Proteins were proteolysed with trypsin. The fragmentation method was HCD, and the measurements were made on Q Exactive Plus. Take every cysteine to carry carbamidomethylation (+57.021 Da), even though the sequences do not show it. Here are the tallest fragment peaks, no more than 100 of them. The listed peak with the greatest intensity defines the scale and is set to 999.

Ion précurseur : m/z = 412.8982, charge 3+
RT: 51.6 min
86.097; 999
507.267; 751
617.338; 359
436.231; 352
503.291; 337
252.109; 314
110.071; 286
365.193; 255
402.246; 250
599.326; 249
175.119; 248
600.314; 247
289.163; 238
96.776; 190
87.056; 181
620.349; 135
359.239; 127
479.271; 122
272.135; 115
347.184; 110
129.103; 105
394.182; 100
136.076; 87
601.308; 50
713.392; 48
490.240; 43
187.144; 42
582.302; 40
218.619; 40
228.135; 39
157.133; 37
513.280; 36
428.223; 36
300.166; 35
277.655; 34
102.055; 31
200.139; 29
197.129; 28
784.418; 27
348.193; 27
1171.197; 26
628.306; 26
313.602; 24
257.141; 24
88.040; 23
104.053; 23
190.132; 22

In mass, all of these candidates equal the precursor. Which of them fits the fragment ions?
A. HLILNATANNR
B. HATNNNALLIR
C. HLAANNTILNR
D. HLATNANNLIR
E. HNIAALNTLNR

E: HNIAALNTLNR. For the b and y ions, the match counts are 2 for A, 1 for B, 4 for C, 1 for D and 11 for E.

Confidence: 0.99
Ions assigned: y1 +R 175.12; y2 +N 289.16; y3 +L 402.25; y4 +T 503.29; y5 +N 617.34; b2 +HN 252.11; b3 +I 365.19; b4 +A 436.23; b4^2 218.62; b5 +A 507.27; b6 +L 620.35; y2-17 272.14; y5-18 599.33; y5-17 600.31; y5-18^2 300.17; y6-17 713.39; b3-18 347.18; b5-17 490.24; a5 479.27; internal NI-28 200.14; internal NI 228.14; L/I immonium 86.10; N immonium 87.06; H immonium 110.07